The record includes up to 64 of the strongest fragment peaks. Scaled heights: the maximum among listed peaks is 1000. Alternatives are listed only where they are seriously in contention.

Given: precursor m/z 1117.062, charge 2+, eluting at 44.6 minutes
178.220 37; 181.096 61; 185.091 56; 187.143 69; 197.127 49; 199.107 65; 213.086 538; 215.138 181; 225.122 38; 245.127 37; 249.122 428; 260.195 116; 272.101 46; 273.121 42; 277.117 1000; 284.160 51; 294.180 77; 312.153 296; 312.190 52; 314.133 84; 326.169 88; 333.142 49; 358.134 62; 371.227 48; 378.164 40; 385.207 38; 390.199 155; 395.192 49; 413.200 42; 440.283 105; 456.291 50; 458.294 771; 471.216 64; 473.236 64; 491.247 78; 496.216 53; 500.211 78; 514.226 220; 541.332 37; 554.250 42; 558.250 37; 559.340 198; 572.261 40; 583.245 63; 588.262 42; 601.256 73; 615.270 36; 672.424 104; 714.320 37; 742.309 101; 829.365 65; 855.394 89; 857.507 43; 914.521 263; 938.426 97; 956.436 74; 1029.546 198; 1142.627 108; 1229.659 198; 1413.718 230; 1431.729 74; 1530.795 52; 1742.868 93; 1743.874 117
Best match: FELTPDVW(+15.99)SIDGGQLTPTLK
Confidence in the match: good, 90%
Not ruled out: none
Calculated mass: 2232.1314 Da | Bond coverage: 14 of 19 | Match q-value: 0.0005 | From protein: AMP-dependent synthetase and ligase (Fjoh_4728, A5FAN8) | Residues: 552-571 | Residues the ladder does not order: F1-E2, P5-D6, G13-Q14, P17-T18, L19-K20
Identified fragments:
  260.195 y2
  458.294 y4
  559.340 y5
  672.424 y6
  857.507 y8
  914.521 y9
  1029.546 y10
  1142.627 y11
  1229.659 y12
  1431.729 y13
  1530.795 y14
  1742.868 y16
  277.117 b2
  390.199 b3
  491.247 b4
  440.283 y4-H2O
  541.332 y5-H2O
  1413.718 y13-H2O
  473.236 b4-H2O
  249.122 a2
  181.096 internal TP-H2O
  185.091 internal PD-CO
  187.143 internal LT-CO
  197.127 internal LT-H2O
  199.107 internal TP
  213.086 internal PD
  215.138 internal LT
  294.180 internal LTP-H2O
  312.153 internal PDV
  312.190 internal LTP
  314.133 internal TPD
  358.134 internal DGGQ
  413.200 internal TPDV
  514.226 internal PDVW(+15.99)
  601.256 internal PDVW(+15.99)S
  1743.874 y16 isotope

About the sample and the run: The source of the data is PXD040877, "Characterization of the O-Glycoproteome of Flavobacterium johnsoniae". This sample is of Flavobacterium johnsoniae UW101 origin. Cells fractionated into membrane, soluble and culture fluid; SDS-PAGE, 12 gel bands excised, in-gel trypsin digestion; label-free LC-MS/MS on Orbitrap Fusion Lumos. Recorded for this sample: strain: UW101; material: soluble fraction; extract: SDS-PAGE gel bands, trypsin digest. Proteins were digested with trypsin. The instrument used was Orbitrap Fusion Lumos.